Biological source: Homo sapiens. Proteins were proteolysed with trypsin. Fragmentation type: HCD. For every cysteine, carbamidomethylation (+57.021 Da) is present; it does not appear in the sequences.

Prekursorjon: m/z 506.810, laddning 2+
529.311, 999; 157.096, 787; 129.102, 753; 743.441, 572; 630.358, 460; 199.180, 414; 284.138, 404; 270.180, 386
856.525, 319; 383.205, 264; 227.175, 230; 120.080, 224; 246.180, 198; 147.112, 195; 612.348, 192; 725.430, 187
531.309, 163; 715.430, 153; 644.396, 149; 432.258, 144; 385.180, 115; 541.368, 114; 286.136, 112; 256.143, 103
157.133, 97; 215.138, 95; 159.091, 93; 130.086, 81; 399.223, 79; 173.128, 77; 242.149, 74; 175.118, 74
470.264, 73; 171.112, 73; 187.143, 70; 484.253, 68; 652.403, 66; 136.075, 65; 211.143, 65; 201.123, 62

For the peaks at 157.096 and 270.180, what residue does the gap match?
gap=113.084; residue=leucine or isoleucine (L/I); residue mass=113.084

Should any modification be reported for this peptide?
Yes. Modification list: carbamylation on the N-terminus.

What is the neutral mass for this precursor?
Subtract 1.00728 from the m/z and multiply the result by 2: 1011.605 Da.

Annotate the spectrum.
mz,ion
147.112,y1
246.180,y2
432.258,y3
529.311,y4
630.358,y5
743.441,y6
856.525,y7
157.096,b1
270.180,b2
130.086,y1-NH3
612.348,y5-H2O
725.430,y6-H2O
129.102,a1
187.143,int LT-CO
199.180,int LL-CO
215.138,int LT
227.175,int LL
256.143,int PW-CO
284.138,int PW
383.205,int PWV
484.253,int TPWV
159.091,imm. W

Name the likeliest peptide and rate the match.
(+43.01)-LLLTPWVK (99%)

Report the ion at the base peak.
m/z: 529.311 | Ion: y4 | Description: the last 4 residues (PWVK), charge 1+